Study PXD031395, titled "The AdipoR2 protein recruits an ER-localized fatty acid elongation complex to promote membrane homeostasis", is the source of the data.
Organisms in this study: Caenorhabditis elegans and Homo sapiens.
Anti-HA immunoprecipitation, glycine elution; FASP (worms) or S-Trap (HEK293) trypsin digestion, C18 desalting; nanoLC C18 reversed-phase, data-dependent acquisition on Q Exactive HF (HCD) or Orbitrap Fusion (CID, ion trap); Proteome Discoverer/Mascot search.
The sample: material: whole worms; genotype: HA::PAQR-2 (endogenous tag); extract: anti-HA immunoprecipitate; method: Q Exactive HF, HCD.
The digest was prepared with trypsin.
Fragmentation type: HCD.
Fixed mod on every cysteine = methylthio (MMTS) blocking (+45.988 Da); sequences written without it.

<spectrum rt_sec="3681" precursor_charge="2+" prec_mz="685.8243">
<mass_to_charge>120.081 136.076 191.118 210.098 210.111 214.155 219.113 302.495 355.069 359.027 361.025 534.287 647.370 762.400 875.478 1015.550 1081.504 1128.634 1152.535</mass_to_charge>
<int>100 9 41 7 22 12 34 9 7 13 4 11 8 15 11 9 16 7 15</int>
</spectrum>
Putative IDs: {"FAAGCLDINSSVK": "almost certain"}
Mods: only the fixed ones
Chemical formula: C58H95N15O19S2
Precursor mass error: -2.2 ppm
Neutral mass: 1369.634 Da
Residues the ladder does not order: F1-A2, G4-C5, N9-K13
Peak annotations:
120.081	immonium F
191.118	a2
219.113	b2
534.287	y5
647.370	y6
762.400	y7
875.478	y8
1081.504	y10
1152.535	y11